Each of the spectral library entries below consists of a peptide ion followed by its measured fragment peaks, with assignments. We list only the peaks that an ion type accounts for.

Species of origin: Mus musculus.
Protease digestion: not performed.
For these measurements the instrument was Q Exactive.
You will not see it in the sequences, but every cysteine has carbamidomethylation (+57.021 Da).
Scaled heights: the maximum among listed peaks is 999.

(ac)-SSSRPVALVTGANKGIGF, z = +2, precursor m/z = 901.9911
mass=223.107;height=16 y2
mass=243.144;height=23 int(NK)
mass=413.251;height=11 int(NKGI)
mass=460.214;height=40 b4
mass=470.267;height=16 b9++
mass=521.307;height=33 y5
mass=635.348;height=14 y6
mass=656.336;height=21 b6
mass=699.376;height=16 a7
mass=727.372;height=35 b7
mass=763.407;height=16 y8
mass=812.459;height=16 a8
mass=840.458;height=83 b8
mass=864.456;height=21 y9
mass=893.479;height=20 p-NH3++
mass=911.528;height=35 a9
mass=939.523;height=126 b9
mass=1012.580;height=12 a10
mass=1022.563;height=23 b10-H2O
mass=1040.569;height=65 b10
mass=1079.586;height=34 b11-H2O
mass=1097.591;height=30 b11
mass=1140.632;height=35 a12
mass=1168.623;height=92 b12
mass=1254.671;height=18 a13
mass=1282.673;height=106 b13
mass=1392.746;height=19 b14-H2O
mass=1410.768;height=50 b14
mass=1449.775;height=215 b15-H2O
mass=1467.775;height=243 b15
mass=1552.875;height=93 a16
mass=1562.851;height=10 b16-H2O
mass=1563.854;height=14 b16-NH3
mass=1580.869;height=149 b16
mass=1619.871;height=14 b17-H2O
mass=1637.886;height=20 b17
mass=1655.909;height=20 y17-H2O
mass=1802.972;height=999 p
Reliability: 99%

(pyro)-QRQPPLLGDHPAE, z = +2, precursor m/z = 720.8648
mass=102.055;height=31 imm. E
mass=110.071;height=148 imm. H
mass=219.098;height=33 y2
mass=268.140;height=55 b2
mass=316.150;height=224 y3
mass=396.198;height=43 b3
mass=435.198;height=26 y4-H2O
mass=625.253;height=25 y6
mass=656.349;height=23 y12-H2O++
mass=703.392;height=50 b6
mass=738.338;height=17 y7
mass=816.473;height=37 b7
mass=873.495;height=18 b8
mass=948.475;height=17 y9
mass=988.520;height=328 b9
mass=1045.528;height=61 y10
mass=1097.583;height=146 a10
mass=1107.564;height=49 b10-H2O
mass=1125.583;height=413 b10
mass=1156.562;height=18 y11-NH3
mass=1222.631;height=54 b11
mass=1265.673;height=47 a12
mass=1275.670;height=22 b12-H2O
mass=1293.669;height=129 b12
mass=1440.719;height=999 p
Reliability: 99%

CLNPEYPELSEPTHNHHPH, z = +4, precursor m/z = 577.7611
mass=102.055;height=161 imm. E
mass=110.072;height=530 imm. H
mass=133.043;height=76 a1
mass=136.076;height=999 imm. Y
mass=156.077;height=206 y1
mass=171.113;height=75 int(PT-CO)
mass=199.108;height=329 int(PT)
mass=201.124;height=91 int(LS)
mass=212.103;height=84 int(NP)
mass=227.102;height=557 int(PE)
mass=235.119;height=334 y2-H2O
mass=246.127;height=124 a2
mass=253.129;height=430 y2
mass=274.122;height=206 b2
mass=340.187;height=79 int(PEL)
mass=341.147;height=71 int(NPE)
mass=388.165;height=382 b3
mass=390.164;height=89 int(PEY)
mass=485.216;height=56 b4
mass=587.269;height=60 int(PTHNH)
mass=596.766;height=141 y10++
mass=614.257;height=242 b5
mass=724.324;height=68 int(PTHNHH)
mass=777.320;height=68 b6
mass=976.446;height=357 y8
mass=1305.604;height=355 y11
mass=1416.634;height=76 y12-H2O
mass=1434.648;height=176 y12
mass=1513.684;height=86 y13-H2O
mass=1531.699;height=969 y13
Reliability: 99%

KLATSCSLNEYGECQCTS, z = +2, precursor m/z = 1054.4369
mass=133.043;height=661 imm. C(cam)
mass=136.076;height=347 imm. Y
mass=207.096;height=286 y2
mass=313.221;height=254 b3
mass=347.101;height=375 int(GEC)
mass=349.115;height=287 y3-H2O
mass=350.135;height=226 int(EYG)
mass=367.126;height=721 y3
mass=414.270;height=226 b4
mass=449.126;height=361 int(CQC)
mass=477.176;height=348 y4-H2O
mass=495.184;height=273 y4
mass=550.172;height=312 int(CQCT)
mass=655.213;height=411 y5
mass=727.336;height=266 b13++
mass=861.450;height=687 b8
mass=1004.337;height=454 y8
mass=1104.528;height=751 b10
mass=1267.592;height=999 b11
Reliability: 99%

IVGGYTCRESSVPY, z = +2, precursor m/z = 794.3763
mass=136.075;height=27 imm. Y
mass=182.081;height=15 y1
mass=185.165;height=162 a2
mass=213.159;height=66 b2
mass=270.181;height=10 b3
mass=279.133;height=999 y2
mass=378.203;height=14 y3
mass=997.433;height=14 y8
mass=1036.478;height=18 b9
mass=1123.518;height=12 b10
mass=1182.554;height=46 a11
mass=1192.538;height=72 b11-H2O
mass=1210.550;height=136 b11
mass=1261.549;height=16 y10
mass=1281.629;height=509 a12
mass=1291.615;height=15 b12-H2O
mass=1292.600;height=12 b12-NH3
mass=1309.622;height=450 b12
mass=1318.575;height=15 y11
mass=1375.592;height=141 y12
Reliability: 99%